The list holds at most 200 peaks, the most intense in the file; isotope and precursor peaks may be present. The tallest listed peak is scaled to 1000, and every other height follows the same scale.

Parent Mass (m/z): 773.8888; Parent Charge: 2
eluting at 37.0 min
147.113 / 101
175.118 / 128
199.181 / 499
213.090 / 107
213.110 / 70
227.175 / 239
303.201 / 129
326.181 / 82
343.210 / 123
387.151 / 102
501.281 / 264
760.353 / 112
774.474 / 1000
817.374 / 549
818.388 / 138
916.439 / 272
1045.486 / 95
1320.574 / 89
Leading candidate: LLSSTEVGGSDGTPAR [very high]
Modified residues: none
Chemical formula: C63H107N19O26
Precursor mass error: -0.3 ppm
Explained intensity: 60%
Measured neutral mass: 1545.763 Da
Stretches of unproven order: S3-T5, G9-D11, G12-T13, P14-A15
Assigned peaks: 175.118 y1, 343.210 y3, 501.281 y5, 760.353 y8, 817.374 y9, 916.439 y10, 1045.486 y11, 1320.574 y14, 227.175 b2, 326.181 y3-NH3, 199.181 a2

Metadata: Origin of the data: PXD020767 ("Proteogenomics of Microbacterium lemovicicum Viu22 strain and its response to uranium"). Sample origin: Microbacterium sp. LEw-1055. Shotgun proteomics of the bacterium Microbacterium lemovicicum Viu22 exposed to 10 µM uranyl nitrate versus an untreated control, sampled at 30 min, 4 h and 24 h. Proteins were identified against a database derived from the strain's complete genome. The peptides result from digestion with trypsin. The experiment used Q Exactive HF as its mass spectrometer.